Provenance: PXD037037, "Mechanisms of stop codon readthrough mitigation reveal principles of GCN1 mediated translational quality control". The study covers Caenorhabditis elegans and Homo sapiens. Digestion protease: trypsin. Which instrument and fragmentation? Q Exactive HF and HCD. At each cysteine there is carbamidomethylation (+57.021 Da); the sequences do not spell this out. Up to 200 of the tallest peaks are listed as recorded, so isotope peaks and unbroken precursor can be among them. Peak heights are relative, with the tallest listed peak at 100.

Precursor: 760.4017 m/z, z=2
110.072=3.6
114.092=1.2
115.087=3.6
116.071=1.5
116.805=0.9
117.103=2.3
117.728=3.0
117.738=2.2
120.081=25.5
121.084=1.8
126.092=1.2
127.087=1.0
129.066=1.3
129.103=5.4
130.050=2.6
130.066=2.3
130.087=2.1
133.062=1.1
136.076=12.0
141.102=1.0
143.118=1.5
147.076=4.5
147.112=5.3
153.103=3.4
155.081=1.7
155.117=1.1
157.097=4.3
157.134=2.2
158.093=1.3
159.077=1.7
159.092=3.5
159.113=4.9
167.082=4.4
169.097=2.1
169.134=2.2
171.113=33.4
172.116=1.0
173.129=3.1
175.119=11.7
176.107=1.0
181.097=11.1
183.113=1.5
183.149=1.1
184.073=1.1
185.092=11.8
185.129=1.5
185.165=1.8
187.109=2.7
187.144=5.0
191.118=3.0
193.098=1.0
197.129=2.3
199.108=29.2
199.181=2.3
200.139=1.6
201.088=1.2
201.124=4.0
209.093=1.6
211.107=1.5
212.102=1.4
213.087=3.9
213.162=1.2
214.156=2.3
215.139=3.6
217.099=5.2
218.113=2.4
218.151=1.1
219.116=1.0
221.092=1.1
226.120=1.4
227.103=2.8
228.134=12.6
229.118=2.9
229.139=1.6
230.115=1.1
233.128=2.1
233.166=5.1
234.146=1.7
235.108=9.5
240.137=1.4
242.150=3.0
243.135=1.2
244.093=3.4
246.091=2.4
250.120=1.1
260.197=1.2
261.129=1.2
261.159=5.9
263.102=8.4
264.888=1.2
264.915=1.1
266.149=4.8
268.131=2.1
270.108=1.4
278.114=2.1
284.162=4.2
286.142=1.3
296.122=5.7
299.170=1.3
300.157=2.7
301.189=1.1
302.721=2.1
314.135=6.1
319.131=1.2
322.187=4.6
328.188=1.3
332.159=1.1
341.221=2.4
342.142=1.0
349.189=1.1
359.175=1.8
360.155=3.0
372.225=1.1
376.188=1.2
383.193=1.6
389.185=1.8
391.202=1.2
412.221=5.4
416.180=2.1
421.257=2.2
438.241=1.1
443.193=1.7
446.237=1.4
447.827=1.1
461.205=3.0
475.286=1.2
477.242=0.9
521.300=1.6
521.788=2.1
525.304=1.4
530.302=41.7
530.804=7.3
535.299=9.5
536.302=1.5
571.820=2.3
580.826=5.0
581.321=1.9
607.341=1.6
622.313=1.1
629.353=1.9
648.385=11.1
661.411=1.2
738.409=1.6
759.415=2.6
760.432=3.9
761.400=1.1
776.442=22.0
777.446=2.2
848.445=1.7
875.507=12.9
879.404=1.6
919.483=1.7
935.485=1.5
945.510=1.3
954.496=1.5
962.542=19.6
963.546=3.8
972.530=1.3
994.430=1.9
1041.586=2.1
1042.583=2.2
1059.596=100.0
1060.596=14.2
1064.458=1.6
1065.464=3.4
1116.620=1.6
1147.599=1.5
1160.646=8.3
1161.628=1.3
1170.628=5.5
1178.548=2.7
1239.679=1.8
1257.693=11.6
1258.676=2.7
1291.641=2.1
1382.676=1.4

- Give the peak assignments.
  175.119 is y1 +R; 322.187 is y2 +F; 421.257 is y3 +V; 535.299 is y4 +N; 648.385 is y5 +L; 776.442 is y6 +Q; 875.507 is y7 +V; 962.542 is y8 +S; 1059.596 is y9 +P; 530.302 is y9^2; 1160.646 is y10 +T; 580.826 is y10^2; 1257.693 is y11 +P; 629.353 is y11^2; 263.102 is b2 +FD; 360.155 is b3 +P; 461.205 is b4 +T; 158.093 is y1-17; 945.510 is y8-17; 1041.586 is y9-18; 521.300 is y9-18^2; 521.788 is y9-17^2; 571.820 is y10-18^2; 1239.679 is y11-18; 342.142 is b3-18; 443.193 is b4-18; 235.108 is a2; 332.159 is a3; 157.097 is int PS-28; 159.113 is int SV-28; 167.082 is int PS-18; 169.097 is int SV-18; 171.113 is int PT-28; 181.097 is int PT-18; 185.092 is int PS; 187.109 is int SV; 199.108 is int PT; 200.139 is int VQ-28; 213.087 is int DP; 214.156 is int QL-28; 228.134 is int VQ; 242.150 is int QL; 266.149 is int PSV-18; 268.131 is int TPS-18; 284.162 is int PSV; 286.142 is int TPS; 296.122 is int DPT-18; 314.135 is int DPT; 341.221 is int VQL; 383.193 is int PTPS; 412.221 is int PSVQ; 525.304 is int PSVQL; 120.081 is imm(F); 121.084 is imm(F) 13C; 172.116 is int PT-28 13C; 229.139 is int VQ 13C; 530.804 is y9^2 13C; 536.302 is y4 13C; 777.446 is y6 13C; 963.546 is y8 13C; 1042.583 is y9-18 13C; 1060.596 is y9 13C

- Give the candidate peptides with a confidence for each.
  FDPTPSVQLNVFR (firm, 99%)
Probable co-eluting peptide: FLIDLASGGTAAAVSK, 2+, precursor 760.92. Ions: 147.112 is y1; 234.146 is y2; 261.159 is b2; 475.286 is y5; 848.445 is y10; 919.483 is y11; 1147.599 is y13